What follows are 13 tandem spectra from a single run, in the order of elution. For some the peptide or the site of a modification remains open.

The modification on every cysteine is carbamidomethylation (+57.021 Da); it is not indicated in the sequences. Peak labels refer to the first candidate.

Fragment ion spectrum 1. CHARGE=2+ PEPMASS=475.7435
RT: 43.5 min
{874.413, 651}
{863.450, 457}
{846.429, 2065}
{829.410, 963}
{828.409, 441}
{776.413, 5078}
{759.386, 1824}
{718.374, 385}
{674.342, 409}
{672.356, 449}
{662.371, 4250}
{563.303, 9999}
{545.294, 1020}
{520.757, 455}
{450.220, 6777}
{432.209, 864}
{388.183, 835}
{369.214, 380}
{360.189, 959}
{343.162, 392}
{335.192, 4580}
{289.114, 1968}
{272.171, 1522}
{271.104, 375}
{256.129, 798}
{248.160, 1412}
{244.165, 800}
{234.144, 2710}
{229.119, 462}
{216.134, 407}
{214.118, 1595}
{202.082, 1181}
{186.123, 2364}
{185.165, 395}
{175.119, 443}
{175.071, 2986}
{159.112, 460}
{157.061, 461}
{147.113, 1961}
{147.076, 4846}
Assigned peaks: 147.113 = y1 +K; 234.144 = y2 +S; 335.192 = y3 +T; 450.220 = y4 +D; 563.303 = y5 +L; 662.371 = y6 +V; 776.413 = y7 +N; 863.450 = y8 +S; 175.071 = b2 +SS; 289.114 = b3 +N; 388.183 = b4 +V; 216.134 = y2-H2O; 432.209 = y4-H2O; 545.294 = y5-H2O; 759.386 = y7-NH3; 157.061 = b2-H2O; 271.104 = b3-H2O; 147.076 = a2; 360.189 = a4; 186.123 = internal NV-CO; 202.082 = internal SN; 214.118 = internal NV; 229.119 = internal LD
Possible identities:
- SSNVLDTSK | 99%
Elemental formula: C38H67N11O17 | Explained intensity: 82% | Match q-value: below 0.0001 | Observed mass: 949.472 Da

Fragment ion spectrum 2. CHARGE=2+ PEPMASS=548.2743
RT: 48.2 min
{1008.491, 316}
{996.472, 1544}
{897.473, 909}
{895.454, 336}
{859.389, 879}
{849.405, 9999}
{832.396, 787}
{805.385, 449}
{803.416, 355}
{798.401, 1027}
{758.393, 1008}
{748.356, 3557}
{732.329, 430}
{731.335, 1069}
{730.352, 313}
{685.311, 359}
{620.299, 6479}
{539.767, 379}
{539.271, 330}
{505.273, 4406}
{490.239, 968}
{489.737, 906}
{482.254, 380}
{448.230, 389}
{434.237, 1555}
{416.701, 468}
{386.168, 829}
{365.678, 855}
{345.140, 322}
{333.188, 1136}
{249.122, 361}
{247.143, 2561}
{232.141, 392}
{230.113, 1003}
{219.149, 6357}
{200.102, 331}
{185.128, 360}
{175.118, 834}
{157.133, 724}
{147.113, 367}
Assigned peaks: 175.118 = y1 +R; 232.141 = y2 +G; 333.188 = y3 +T; 434.237 = y4 +T; 505.273 = y5 +A; 620.299 = y6 +D; 748.356 = y7 +Q; 849.405 = y8 +T; 996.472 = y9 +F; 247.143 = b2 +VF; 730.352 = y7-H2O; 731.335 = y7-NH3; 365.678 = y7-H2O²⁺; 489.737 = y9-H2O²⁺; 219.149 = a2; 539.271 = precursor-H2O²⁺; 539.767 = precursor-NH3²⁺; 230.113 = internal TQ; 249.122 = internal FT; 345.140 = internal TQD; 490.239 = y9-H2O²⁺ iso1
Possible identities:
- VFTQDATTGR | 99%
Elemental formula: C46H74N14O17 | Explained intensity: 81% | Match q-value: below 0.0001 | From protein: Acetyl-CoA carboxylase biotin carboxyl carrier protein subunit (B9G79_01635, A0A1Z3N4F3) | Observed mass: 1094.534 Da

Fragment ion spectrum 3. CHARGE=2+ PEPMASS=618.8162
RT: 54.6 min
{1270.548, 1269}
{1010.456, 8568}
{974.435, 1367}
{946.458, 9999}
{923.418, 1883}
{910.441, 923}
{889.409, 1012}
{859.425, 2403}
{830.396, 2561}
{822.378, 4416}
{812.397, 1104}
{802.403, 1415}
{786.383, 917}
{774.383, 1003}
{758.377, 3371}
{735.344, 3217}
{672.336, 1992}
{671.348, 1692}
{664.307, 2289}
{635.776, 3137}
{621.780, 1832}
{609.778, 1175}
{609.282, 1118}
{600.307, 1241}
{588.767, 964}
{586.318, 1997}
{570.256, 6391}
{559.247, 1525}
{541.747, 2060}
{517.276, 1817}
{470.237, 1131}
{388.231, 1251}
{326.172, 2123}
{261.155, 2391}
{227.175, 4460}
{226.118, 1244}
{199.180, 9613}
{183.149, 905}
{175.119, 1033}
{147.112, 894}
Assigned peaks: 175.119 = y1 +R; 388.231 = y4 +AAA; 517.276 = y5 +E; 664.307 = y6 +M(ox); 735.344 = y7 +A; 822.378 = y8 +S; 923.418 = y9 +T; 1010.456 = y10 +S; 227.175 = b2 +LL; 600.307 = y6-CH4SO; 671.348 = y7-CH4SO; 758.377 = y8-CH4SO; 859.425 = y9-CH4SO; 946.458 = y10-CH4SO; 199.180 = a2
Possible identities:
- LLSTSAM(ox)EAAAR | 99%
Elemental formula: C50H89N15O19S | Explained intensity: 57% | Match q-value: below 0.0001 | From protein: Methyl-accepting chemotaxis protein (trg, Q6MJZ4) | Observed mass: 1235.618 Da
Probably mixed in: GDRTEIGTHDGMPLDNK, 3+, precursor 619.29. Ions: 147.112 = y1; 261.155 = y2; 559.247 = b5; 586.318 = y5; 774.383 = y7; 830.396 = b8; 889.409 = y8; 1270.548 = b12

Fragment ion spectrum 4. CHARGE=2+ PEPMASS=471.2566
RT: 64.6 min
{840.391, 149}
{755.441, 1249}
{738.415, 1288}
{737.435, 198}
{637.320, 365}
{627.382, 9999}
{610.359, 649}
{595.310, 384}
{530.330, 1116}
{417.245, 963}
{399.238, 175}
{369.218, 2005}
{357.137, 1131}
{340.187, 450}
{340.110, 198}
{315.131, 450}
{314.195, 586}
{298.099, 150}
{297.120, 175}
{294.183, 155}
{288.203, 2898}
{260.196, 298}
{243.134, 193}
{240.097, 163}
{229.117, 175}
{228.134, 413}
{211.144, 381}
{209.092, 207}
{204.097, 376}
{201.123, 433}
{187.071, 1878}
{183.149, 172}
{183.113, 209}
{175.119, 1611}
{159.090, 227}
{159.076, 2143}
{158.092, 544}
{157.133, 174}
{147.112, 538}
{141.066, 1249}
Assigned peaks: 175.119 = y1 +R; 288.203 = y2 +L; 417.245 = y3 +E; 530.330 = y4 +L; 627.382 = y5 +P; 314.195 = y5²⁺; 755.441 = y6 +Q; 187.071 = b2 +GE; 315.131 = b3 +Q; 158.092 = y1-NH3; 399.238 = y3-H2O; 610.359 = y5-NH3; 737.435 = y6-H2O; 738.415 = y6-NH3; 369.218 = y6-H2O²⁺; 297.120 = b3-H2O; 159.076 = a2; 183.149 = internal PL-CO; 211.144 = internal PL; 243.134 = internal LE; 340.187 = internal PLE
Possible identities:
- GEQPLELR | 99%
Elemental formula: C40H68N12O14 | Explained intensity: 81% | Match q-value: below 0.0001 | From protein: GHMP kinase N-terminal domain-containing protein (B9G79_10740, A0A1Z3N977) | Observed mass: 940.499 Da

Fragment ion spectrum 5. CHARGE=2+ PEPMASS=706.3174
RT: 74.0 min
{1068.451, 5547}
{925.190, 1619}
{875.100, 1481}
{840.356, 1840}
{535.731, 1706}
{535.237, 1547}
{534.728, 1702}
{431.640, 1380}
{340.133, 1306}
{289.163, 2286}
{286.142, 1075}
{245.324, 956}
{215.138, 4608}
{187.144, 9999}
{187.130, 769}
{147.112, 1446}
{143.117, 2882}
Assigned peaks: 147.112 = y1 +K; 840.356 = y7; 1068.451 = y9 +PM; 534.728 = y9²⁺; 215.138 = b2 +TL; 535.237 = y4-H2O; 187.144 = a2
Possible identities:
- TLEPMSAEM(ox)MQK | 50%
- TLEPMSAEMM(ox)QK | 35%
The peaks do not settle the modification site.
From protein: Uncharacterized protein (Bd2456, Q6MKE2) | Observed mass: 1410.620 Da

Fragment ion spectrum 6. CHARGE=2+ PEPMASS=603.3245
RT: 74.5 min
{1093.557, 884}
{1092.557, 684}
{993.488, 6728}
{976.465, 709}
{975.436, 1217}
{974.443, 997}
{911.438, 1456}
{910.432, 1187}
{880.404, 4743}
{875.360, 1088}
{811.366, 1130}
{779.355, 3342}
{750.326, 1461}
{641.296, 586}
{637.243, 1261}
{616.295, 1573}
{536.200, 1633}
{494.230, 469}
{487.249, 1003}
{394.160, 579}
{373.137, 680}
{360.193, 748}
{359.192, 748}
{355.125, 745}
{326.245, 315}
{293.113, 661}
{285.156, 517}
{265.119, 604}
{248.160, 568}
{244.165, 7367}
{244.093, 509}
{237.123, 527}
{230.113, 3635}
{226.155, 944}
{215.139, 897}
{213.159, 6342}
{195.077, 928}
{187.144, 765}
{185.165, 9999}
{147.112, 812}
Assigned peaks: 147.112 = y1 +K; 244.165 = y2 +P; 359.192 = y3 +D; 487.249 = y4 +Q; 616.295 = y5 +E; 779.355 = y6 +Y; 880.404 = y7 +T; 993.488 = y8 +L; 1092.557 = y9 +V; 213.159 = b2 +IV; 326.245 = b3 +L; 226.155 = y2-H2O; 976.465 = y8-NH3; 185.165 = a2; 187.144 = internal LT-CO; 215.139 = internal LT; 237.123 = internal TY-CO; 244.093 = internal QD; 265.119 = internal TY; 293.113 = internal YE; 355.125 = internal EQD-H2O; 373.137 = internal EQD; 394.160 = internal TYE; 536.200 = internal YEQD; 1093.557 = y9 iso1
Possible identities:
- IVLTYEQDPK | 99%
Elemental formula: C55H88N12O18 | Explained intensity: 76% | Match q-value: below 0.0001 | From protein: ATP synthase subunit delta (atpH, Q6MGM4) | Observed mass: 1204.634 Da

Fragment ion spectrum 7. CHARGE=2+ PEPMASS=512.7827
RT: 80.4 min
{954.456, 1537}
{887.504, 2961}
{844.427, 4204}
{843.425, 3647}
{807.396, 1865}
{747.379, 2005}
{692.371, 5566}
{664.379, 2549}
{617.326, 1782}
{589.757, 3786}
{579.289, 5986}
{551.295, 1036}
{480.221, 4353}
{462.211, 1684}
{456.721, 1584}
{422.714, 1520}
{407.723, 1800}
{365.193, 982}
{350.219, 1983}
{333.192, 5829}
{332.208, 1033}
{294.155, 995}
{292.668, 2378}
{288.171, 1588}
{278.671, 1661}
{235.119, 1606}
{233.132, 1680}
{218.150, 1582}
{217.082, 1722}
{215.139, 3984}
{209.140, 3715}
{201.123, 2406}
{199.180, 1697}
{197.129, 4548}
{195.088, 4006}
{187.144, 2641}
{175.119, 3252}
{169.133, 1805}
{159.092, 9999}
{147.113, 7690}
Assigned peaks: 147.113 = y1 +K; 333.192 = y2 +W; 887.504 = y8; 195.088 = b2 +HG; 294.155 = b3 +V; 365.193 = b4 +A; 480.221 = b5 +D; 579.289 = b6 +V; 692.371 = b7 +L; 462.211 = b5-H2O; 551.295 = a6; 664.379 = a7; 159.092 = Imm-W
Possible identities:
- HGVADVLWK | 99%
Elemental formula: C48H73N13O12 | Explained intensity: 46% | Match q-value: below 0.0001 | From protein: Corrinoid adenosyltransferase (B9G79_10860, A0A1Z3N985) | Observed mass: 1023.551 Da

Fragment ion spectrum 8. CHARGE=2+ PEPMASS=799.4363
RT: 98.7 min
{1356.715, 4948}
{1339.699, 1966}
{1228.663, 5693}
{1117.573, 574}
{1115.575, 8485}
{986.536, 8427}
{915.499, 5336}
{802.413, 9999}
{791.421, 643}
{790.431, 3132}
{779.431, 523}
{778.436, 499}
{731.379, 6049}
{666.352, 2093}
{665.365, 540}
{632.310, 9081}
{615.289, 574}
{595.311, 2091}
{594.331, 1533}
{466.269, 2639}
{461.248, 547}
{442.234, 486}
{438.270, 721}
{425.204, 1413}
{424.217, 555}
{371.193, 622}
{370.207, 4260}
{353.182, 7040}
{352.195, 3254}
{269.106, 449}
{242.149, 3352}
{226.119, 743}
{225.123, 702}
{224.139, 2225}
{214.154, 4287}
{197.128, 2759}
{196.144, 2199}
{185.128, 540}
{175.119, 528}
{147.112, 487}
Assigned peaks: 175.119 = y1 +R; 461.248 = y5; 632.310 = y7 +GN; 731.379 = y8 +V; 802.413 = y9 +A; 915.499 = y10 +I; 986.536 = y11 +A; 1115.575 = y12 +E; 1228.663 = y13 +I; 1356.715 = y14 +Q; 242.149 = b2 +QI; 370.207 = b3 +Q; 615.289 = y7-NH3; 1339.699 = y14-NH3; 224.139 = b2-H2O; 225.123 = b2-NH3; 352.195 = b3-H2O; 353.182 = b3-NH3; 466.269 = b4-NH3; 594.331 = b5-H2O; 595.311 = b5-NH3; 665.365 = b6-H2O; 666.352 = b6-NH3; 778.436 = b7-H2O; 779.431 = b7-NH3; 214.154 = a2; 790.431 = precursor-H2O²⁺; 185.128 = internal AI; 371.193 = internal QIE
Possible identities:
- QIQIEAIAVGNGTAGR | 99%
Elemental formula: C67H116N22O23 | Explained intensity: 90% | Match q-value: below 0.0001 | Observed mass: 1596.858 Da

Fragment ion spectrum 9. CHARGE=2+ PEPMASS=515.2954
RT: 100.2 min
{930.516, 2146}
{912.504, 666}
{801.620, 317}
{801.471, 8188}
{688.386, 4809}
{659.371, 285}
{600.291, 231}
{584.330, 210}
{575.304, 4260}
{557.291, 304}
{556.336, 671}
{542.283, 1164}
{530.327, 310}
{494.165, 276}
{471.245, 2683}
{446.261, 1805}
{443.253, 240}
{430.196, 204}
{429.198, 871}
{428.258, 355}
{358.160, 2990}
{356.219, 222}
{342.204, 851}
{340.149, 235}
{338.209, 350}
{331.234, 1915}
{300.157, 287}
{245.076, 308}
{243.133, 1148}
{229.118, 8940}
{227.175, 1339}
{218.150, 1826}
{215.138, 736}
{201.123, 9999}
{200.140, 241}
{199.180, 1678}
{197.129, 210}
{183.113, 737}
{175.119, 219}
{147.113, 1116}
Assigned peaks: 147.113 = y1 +K; 218.150 = y2 +A; 331.234 = y3 +L; 446.261 = y4 +D; 575.304 = y5 +E; 688.386 = y6 +I; 801.471 = y7 +L; 930.516 = y8 +E; 229.118 = b2 +VE; 342.204 = b3 +L; 584.330 = b5 +IE; 200.140 = y2-H2O; 557.291 = y5-H2O; 912.504 = y8-H2O; 201.123 = a2; 556.336 = a5; 199.180 = internal LI-CO; 215.138 = internal EL-CO; 227.175 = internal LI; 243.133 = internal EL; 245.076 = internal ED; 300.157 = internal DLA; 338.209 = internal ELI-H2O; 340.149 = internal IED-H2O; 356.219 = internal ELI; 358.160 = internal IED; 429.198 = internal EDLA; 471.245 = internal LIED
Possible identities:
- VELIEDLAK | 99%
Elemental formula: C46H80N10O16 | Explained intensity: 93% | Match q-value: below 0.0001 | From protein: Threonine--tRNA ligase (thrS, Q6MML0) | Observed mass: 1028.576 Da

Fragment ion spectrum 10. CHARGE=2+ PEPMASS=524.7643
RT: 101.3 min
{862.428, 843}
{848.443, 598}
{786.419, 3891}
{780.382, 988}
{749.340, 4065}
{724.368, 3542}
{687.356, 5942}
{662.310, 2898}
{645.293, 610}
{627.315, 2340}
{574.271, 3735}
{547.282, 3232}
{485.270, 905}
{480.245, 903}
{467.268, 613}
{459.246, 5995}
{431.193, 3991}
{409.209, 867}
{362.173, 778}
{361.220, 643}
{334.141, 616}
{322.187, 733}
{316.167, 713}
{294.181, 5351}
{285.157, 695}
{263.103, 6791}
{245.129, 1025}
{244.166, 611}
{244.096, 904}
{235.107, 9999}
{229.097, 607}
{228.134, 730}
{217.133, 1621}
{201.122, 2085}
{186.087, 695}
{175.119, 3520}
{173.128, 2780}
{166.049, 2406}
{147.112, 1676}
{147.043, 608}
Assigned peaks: 175.119 = y1 +R; 322.187 = y2 +F; 459.246 = y3 +H; 574.271 = y4 +D; 687.356 = y5 +L; 786.419 = y6 +V; 263.103 = b2 +DF; 362.173 = b3 +V; 235.107 = a2
Possible identities:
- DFVLDHFR | 99%
Elemental formula: C49H69N13O13 | Explained intensity: 45% | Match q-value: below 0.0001 | From protein: Helicase (hrpB, Q6MIP3) | Observed mass: 1047.514 Da

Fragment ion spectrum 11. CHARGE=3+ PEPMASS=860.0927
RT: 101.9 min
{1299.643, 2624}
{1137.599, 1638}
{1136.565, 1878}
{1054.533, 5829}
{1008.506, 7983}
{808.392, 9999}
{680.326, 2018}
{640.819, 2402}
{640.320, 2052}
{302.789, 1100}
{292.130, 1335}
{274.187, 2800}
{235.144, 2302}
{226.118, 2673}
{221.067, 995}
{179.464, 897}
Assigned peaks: 274.187 = y2 +VR; 680.326 = y6; 808.392 = y8 +GA; 1008.506 = y10 +SL; 1136.565 = y11 +Q; 1299.643 = y12 +Y; 1054.533 = b9; 640.320 = b11²⁺ +PQ; 226.118 = internal PQ; 292.130 = internal QY; 640.819 = b11²⁺ iso1
Possible identities:
- KLENFHGDLPQYQSLGASGFDVR | 90%
Elemental formula: C115H172N32O36 | Explained intensity: 86% | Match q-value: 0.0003 | From protein: Deoxyuridine 5'-triphosphate nucleotidohydrolase (dut, P61906) | Observed mass: 2577.256 Da

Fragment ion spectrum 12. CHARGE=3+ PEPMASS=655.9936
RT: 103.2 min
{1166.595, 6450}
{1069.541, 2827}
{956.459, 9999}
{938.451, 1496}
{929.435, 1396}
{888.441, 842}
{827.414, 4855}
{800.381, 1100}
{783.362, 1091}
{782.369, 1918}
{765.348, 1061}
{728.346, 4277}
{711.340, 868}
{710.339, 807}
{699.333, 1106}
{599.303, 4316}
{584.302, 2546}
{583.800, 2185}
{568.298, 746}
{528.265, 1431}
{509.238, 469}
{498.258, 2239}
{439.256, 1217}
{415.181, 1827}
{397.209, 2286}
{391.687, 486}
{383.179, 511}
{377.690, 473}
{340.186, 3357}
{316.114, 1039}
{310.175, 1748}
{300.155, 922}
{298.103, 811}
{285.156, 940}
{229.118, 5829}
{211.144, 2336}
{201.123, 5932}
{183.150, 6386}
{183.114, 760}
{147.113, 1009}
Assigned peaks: 147.113 = y1 +K; 310.175 = y2 +Y; 397.209 = y3 +S; 498.258 = y4 +T; 599.303 = y5 +T; 728.346 = y6 +E; 827.414 = y7 +V; 956.459 = y8 +E; 1069.541 = y9 +I; 1166.595 = y10 +P; 583.800 = y10²⁺; 229.118 = b2 +VE; 300.155 = b3 +A; 415.181 = b4 +D; 528.265 = b5 +L; 699.333 = b7 +NG; 800.381 = b8 +T; 710.339 = y6-H2O; 938.451 = y8-H2O; 711.340 = y13-NH3²⁺; 782.369 = b8-H2O; 201.123 = a2; 183.150 = internal PI-CO; 211.144 = internal PI; 285.156 = internal LNG; 298.103 = internal EAD-H2O; 316.114 = internal EAD; 340.186 = internal PIE; 439.256 = internal PIEV; 568.298 = internal PIEVE; 584.302 = y10²⁺ iso1
Possible identities:
- VEADLNGTPIEVETTSYK | 99%
Elemental formula: C85H136N20O33 | Explained intensity: 92% | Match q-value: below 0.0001 | From protein: Major outer membrane protein (Bd0427, Q6MQN4) | Observed mass: 1964.959 Da

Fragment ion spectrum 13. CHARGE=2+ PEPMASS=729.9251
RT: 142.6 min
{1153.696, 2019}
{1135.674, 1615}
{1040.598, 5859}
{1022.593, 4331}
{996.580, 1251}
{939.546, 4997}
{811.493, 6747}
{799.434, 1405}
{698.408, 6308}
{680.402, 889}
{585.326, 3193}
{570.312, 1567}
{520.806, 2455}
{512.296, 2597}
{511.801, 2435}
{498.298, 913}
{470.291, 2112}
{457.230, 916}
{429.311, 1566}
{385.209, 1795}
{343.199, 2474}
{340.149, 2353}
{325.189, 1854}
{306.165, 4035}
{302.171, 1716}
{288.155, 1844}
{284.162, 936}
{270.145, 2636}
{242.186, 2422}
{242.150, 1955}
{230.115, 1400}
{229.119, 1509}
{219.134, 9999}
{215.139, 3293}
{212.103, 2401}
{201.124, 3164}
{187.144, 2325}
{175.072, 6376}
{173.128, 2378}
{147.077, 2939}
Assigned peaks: 219.134 = y2 +SL; 306.165 = y3 +S; 242.186 = b2 +IK; 470.291 = b4 +VE; 585.326 = b5 +D; 698.408 = b6 +L; 811.493 = b7 +L; 939.546 = b8 +Q; 1040.598 = b9 +T; 520.806 = b9²⁺; 201.124 = y2-H2O; 288.155 = y3-H2O; 680.402 = b6-H2O; 1022.593 = b9-H2O; 511.801 = b9-H2O²⁺; 1135.674 = b10-H2O; 147.077 = internal SS-CO; 175.072 = internal SS; 187.144 = internal TL-CO; 212.103 = internal QT-H2O; 215.139 = internal TL; 229.119 = internal VE; 230.115 = internal QT; 242.150 = internal LQ; 284.162 = internal TLS-H2O; 302.171 = internal TLS; 325.189 = internal LQT-H2O; 343.199 = internal LQT; 457.230 = internal VEDL
Possible identities:
- IKVEDLLQTLSSL | 99%
Elemental formula: C65H115N15O22 | Explained intensity: 82% | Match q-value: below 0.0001 | From protein: Uncharacterized protein (Bd0691, Q6MPZ7) | Observed mass: 1457.836 Da

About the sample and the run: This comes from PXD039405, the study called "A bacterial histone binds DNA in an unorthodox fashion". Conditions of this sample: organism: Bdellovibrio bacteriovorus; material: cells; extract: whole cell extract; method: Q Exactive, HCD, 120 min gradient. Peptides were generated by digestion with trypsin. Which fragmentation method? HCD.